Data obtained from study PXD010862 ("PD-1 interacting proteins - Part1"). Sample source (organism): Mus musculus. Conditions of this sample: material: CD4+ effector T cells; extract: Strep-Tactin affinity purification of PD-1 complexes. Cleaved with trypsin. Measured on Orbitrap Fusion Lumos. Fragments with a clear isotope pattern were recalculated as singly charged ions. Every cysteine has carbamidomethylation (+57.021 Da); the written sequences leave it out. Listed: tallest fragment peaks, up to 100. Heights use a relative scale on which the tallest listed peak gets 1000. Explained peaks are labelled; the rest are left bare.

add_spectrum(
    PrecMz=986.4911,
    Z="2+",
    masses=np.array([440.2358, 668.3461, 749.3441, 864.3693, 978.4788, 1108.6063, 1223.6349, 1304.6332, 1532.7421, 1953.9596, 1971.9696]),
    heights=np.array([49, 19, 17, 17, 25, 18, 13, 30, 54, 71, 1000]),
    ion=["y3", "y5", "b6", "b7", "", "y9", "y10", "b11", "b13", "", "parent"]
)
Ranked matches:
1. LQQELDDLLVDLDHQR, carrying a sodium ion in place of a proton (+21.982 Da) at an undetermined site (confidence 0.40)
Measured neutral mass: 1970.968 Da